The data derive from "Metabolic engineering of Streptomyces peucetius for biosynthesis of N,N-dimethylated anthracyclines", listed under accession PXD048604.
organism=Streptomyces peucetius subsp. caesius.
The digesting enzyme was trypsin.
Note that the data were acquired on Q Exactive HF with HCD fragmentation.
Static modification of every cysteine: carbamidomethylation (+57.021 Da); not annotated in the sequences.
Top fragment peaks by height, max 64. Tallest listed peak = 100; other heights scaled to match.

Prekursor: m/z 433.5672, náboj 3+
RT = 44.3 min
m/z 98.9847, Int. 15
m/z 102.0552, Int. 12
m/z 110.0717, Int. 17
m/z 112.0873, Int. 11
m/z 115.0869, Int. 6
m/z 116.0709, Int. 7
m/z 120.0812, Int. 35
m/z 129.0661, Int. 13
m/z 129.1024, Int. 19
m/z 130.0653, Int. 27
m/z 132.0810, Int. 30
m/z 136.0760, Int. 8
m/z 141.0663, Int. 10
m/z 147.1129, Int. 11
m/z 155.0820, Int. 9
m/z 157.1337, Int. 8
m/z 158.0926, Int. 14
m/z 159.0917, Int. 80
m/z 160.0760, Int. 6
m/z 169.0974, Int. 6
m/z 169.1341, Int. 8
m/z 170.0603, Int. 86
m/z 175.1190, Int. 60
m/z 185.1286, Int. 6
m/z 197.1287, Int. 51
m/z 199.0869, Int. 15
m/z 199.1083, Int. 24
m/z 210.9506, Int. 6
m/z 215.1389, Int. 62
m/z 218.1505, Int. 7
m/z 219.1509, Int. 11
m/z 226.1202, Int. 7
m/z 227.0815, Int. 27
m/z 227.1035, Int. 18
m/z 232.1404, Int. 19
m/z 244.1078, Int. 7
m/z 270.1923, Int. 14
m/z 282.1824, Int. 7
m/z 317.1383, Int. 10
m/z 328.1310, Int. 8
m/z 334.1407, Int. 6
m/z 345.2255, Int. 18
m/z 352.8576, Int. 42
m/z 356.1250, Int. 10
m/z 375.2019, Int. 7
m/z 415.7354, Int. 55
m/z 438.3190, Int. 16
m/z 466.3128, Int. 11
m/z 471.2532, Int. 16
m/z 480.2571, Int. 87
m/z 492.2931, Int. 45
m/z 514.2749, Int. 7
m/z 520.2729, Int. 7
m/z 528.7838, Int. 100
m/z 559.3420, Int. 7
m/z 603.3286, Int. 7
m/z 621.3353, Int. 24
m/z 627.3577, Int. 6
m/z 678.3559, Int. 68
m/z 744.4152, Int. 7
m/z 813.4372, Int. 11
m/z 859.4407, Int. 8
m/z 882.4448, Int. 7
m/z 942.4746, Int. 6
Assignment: ELPEWLRAER
P(correct): 99%
Could also be: n/a
Calculated mass: 1297.6779 Da | Matched intensity: 42%
Peaks accounted for: 175.1190 = y1 | 375.2019 = y3 | 415.7354 = y6++ | 480.2571 = y7++ | 528.7838 = y8++ | 352.8576 = y8+++ | 158.0926 = y1-NH3 | 514.2749 = y4-NH3 | 627.3577 = y5-NH3 | 813.4372 = y6-NH3 | 942.4746 = y7-NH3 | 471.2532 = y7-H2O++ | 520.2729 = y8-NH3++ | 102.0552 = a1 | 215.1389 = a2 | 112.0873 = Imm-R-NH3 | 159.0917 = Imm-W